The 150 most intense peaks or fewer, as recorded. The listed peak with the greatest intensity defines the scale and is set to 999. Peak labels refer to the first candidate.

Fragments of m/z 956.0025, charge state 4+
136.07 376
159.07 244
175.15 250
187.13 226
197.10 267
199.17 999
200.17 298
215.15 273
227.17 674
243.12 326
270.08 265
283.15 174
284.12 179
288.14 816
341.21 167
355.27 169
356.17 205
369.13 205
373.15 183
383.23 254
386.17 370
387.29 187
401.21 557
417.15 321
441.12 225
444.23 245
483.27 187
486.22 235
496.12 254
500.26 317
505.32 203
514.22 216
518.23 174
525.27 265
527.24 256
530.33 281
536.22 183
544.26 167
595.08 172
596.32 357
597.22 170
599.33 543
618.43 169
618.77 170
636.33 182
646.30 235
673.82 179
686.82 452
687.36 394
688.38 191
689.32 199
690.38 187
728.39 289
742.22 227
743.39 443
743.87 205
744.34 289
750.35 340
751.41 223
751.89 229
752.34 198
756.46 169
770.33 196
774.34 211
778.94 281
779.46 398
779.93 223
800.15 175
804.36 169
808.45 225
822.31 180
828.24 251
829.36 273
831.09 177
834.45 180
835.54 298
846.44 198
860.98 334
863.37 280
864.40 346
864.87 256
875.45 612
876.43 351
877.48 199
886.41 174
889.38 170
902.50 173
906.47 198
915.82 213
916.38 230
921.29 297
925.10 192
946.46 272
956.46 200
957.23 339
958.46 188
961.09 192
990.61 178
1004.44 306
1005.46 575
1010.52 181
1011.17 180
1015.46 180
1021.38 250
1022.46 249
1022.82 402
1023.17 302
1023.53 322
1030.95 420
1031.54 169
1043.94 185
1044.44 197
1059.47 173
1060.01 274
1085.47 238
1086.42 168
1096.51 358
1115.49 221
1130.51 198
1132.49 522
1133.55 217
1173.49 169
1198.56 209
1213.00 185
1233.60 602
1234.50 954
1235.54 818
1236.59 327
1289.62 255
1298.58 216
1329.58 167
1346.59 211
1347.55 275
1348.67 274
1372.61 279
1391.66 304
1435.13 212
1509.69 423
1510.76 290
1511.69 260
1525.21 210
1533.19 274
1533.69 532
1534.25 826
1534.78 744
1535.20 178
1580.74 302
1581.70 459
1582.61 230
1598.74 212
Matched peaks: 136.07: immonium Y, 175.15: y1, 199.17: a2, 227.17: b2, 386.17: y3, 483.27: y4-NH3, 500.26: y4, 514.22: b5, 599.33: y5, 686.82: y17+++, 728.39: y6, 756.46: b7, 875.45: y7, 876.43: y7 iso1, 1004.44: y8, 1022.82: y27+++, 1023.53: b10-H2O, 1115.49: y9-NH3, 1132.49: y9, 1133.55: y9 iso1, 1233.60: y10, 1346.59: y11, 1509.69: y12, 1510.76: y12 iso1, 1533.69: y27++, 1580.74: y13
Call: IITGEIEPTSGEVIRPANLHIAYLTQEFEVNPNR
ID confidence: 99%
Source protein: ABC transporter related (Tery_3394, Q10Z29) | Position in protein: 46-79 | Taxon: Trichodesmium erythraeum | Neutral mass: 3819.981 Da

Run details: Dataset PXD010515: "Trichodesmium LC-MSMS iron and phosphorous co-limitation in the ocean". Sampled organism(s): Trichodesmium erythraeum IMS101. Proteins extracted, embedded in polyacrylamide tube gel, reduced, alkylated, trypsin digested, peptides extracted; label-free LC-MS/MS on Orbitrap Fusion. Experimental condition: strain: IMS101. Proteolysis: trypsin. Spectrometer: Orbitrap Fusion. Expect fragment mass errors of up to 0.5 m/z.